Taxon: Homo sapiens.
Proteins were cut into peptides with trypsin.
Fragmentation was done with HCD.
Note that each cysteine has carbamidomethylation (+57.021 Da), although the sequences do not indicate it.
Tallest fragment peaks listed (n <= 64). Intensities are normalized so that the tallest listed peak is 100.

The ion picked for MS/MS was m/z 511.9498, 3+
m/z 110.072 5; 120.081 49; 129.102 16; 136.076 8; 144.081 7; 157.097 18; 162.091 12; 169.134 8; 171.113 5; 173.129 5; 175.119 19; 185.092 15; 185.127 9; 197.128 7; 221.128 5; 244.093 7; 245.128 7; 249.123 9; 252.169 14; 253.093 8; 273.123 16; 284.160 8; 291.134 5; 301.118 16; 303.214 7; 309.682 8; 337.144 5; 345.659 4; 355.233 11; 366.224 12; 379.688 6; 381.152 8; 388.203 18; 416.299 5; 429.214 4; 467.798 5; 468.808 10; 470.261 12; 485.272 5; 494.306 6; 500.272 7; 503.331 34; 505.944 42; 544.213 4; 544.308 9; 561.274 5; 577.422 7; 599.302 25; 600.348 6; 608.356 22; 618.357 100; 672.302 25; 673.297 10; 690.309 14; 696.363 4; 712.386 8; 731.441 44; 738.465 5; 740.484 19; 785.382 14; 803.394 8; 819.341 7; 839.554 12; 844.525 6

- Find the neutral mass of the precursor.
  Take the m/z, subtract 1.00728, multiply what remains by 3, and you get 1532.828 Da.

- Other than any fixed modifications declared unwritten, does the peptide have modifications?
  Yes, the peptide bears acetylation on the N-terminus.

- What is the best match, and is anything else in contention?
  (ac)-FEKDQIIDSLKR (prob. 99%)

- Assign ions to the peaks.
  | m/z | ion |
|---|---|
| 120.081 | immonium F |
| 162.091 | a1 |
| 175.119 | y1 |
| 244.093 | DQ internal |
| 252.169 | y4++ |
| 291.134 | a2 |
| 301.118 | b2-H2O |
| 303.214 | y2 |
| 309.682 | y5++ |
| 337.144 | b5-NH3++ |
| 345.659 | b5++ |
| 355.233 | QII internal |
| 366.224 | y6++ |
| 416.299 | y3 |
| 429.214 | b3-H2O |
| 470.261 | DQII internal |
| 485.272 | KDQI internal |
| 503.331 | y4 |
| 505.944 | precursor-H2O+++ |
| 544.308 | y9++ |
| 600.348 | y5-H2O |
| 608.356 | y10++ |
| 618.357 | y5 |
| 672.302 | b5-H2O |
| 690.309 | b5 |
| 731.441 | y6 |
| 785.382 | b6-H2O |
| 803.394 | b6 |
| 844.525 | y7 |